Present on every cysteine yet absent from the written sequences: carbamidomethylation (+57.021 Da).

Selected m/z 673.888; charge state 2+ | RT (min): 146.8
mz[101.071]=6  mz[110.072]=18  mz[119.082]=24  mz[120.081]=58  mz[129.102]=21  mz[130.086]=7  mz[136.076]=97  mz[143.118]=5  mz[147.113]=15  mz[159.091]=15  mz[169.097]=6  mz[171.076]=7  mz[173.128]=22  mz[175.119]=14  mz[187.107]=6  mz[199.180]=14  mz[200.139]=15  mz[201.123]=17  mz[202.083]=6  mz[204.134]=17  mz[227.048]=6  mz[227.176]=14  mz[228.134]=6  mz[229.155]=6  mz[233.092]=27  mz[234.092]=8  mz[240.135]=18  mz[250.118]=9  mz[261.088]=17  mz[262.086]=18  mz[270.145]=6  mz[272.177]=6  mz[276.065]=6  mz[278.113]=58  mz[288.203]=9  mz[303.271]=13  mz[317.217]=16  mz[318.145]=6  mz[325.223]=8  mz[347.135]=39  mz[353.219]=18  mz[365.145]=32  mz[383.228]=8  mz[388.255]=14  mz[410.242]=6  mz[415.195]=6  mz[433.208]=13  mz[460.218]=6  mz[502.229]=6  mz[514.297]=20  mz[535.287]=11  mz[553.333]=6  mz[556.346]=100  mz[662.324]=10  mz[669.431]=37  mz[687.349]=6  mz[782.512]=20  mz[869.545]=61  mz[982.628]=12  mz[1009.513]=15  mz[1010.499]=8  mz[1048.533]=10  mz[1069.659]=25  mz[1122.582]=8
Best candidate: YNSLSILPAALGK
Confidence: 99%
Elemental formula: C62H103N15O18
Calculated monoisotopic mass: 1345.7606 Da
Intensity explained: 64%
Backbone bonds with an ion: 10 of 12
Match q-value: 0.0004
Source protein: Prostamide/prostaglandin F synthase (PRXL2B, Q8TBF2)
Residues whose order the peaks leave open: Y1-N2, P8-A9
Peak assignments: y1 147.113; y2 204.134; y3 317.217; y4 388.255; y6 556.346; y7 669.431; y8 782.512; y9 869.545; y10 982.628; y11 1069.659; b2 278.113; b3 365.145; y1-H2O 129.102; y1-NH3 130.086; y2-NH3 187.107; b2-NH3 261.088; b3-H2O 347.135; b4-H2O 460.218; a2 250.118; int PA 169.097; int SL-CO 173.128; int IL-CO 199.180; int SL 201.123; int NS 202.083; int IL 227.176; int PAA 240.135; int LPAA 353.219; int PAALG 410.242; imm. Y 136.076

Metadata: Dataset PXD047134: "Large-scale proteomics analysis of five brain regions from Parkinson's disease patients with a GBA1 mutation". The analysed material came from Homo sapiens. Proteins were proteolysed with trypsin. The fragmentation method was HCD, and the measurements were made on Q Exactive HF.